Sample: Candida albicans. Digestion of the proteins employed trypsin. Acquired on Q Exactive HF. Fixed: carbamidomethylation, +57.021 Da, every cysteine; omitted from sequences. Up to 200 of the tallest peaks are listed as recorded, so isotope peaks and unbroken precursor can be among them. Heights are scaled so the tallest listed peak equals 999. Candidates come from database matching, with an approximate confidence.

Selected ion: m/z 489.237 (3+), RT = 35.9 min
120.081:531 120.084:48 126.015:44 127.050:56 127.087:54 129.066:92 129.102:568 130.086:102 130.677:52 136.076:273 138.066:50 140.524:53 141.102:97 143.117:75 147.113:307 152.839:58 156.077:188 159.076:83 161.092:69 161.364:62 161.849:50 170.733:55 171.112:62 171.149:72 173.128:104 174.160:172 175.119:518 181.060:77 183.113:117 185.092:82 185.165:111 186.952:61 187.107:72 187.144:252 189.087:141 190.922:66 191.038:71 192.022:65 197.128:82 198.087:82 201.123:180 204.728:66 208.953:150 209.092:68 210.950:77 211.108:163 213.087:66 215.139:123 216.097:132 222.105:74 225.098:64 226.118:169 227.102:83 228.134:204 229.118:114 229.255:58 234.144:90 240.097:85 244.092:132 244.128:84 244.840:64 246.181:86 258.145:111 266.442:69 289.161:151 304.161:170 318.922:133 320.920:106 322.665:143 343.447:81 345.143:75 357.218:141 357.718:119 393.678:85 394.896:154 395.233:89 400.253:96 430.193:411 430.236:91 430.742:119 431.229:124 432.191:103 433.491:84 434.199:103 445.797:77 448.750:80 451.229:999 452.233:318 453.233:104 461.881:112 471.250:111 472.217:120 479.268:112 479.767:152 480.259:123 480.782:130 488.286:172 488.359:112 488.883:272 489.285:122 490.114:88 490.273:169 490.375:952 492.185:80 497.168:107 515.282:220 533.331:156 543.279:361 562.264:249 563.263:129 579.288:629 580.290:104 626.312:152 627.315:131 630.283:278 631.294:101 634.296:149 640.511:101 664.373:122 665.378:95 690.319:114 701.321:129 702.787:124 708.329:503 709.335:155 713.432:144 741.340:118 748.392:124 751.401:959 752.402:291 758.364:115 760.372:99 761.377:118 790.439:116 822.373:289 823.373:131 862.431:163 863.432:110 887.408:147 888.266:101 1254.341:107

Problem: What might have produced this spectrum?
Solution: DKGEITNEQFER
Confidence: 98%

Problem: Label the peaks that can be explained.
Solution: immonium F (120.081); y1 (175.119); y3++ (226.118); b2-NH3 (227.102); b2 (244.128); y2 (304.161); b6++ (322.665); internal TNE (345.143); b4 (430.193); y3-NH3 (434.199); y3 (451.229); y3 M+1 (452.233); y3 M+2 (453.233); a5 (515.282); b5 (543.279); y4-NH3 (562.264); y4-NH3 M+1 (563.263); y4 (579.288); y4 M+1 (580.290); b6-H2O (626.312); y5-H2O (690.319); y5 (708.329); y5 M+1 (709.335); b7-NH3 (741.340); b7 (758.364); y6 (822.373); y6 M+1 (823.373); b8 (887.408)